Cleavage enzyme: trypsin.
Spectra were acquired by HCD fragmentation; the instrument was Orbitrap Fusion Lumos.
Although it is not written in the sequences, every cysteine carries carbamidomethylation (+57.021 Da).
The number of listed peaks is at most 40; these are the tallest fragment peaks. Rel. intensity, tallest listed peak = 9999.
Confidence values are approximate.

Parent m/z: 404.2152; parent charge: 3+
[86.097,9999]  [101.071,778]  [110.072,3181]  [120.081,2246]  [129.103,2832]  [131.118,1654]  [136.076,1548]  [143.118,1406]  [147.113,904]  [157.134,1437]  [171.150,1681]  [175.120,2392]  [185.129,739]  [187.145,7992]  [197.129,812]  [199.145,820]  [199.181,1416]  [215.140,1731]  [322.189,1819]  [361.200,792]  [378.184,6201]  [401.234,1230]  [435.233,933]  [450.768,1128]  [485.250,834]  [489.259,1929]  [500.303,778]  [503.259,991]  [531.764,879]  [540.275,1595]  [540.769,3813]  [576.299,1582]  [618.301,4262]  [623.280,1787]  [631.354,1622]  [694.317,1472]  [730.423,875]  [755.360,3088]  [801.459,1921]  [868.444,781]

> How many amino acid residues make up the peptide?
Number of residues: 9.

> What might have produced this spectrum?
- LQTLHEQWR	near certain

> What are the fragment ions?
86.097: L/I immonium; 187.145: int. TL-CO; 378.184: y5++; 618.301: y4+; 540.769: y8-NH3++; 110.072: H immonium; 755.360: y5+; 175.120: y1+; 489.259: y3+; 215.140: int. TL; 540.275: y8-H2O++; 485.250: y7++; 197.129: int. TL-H2O; 361.200: y2+; 868.444: y6+; 101.071: Q immonium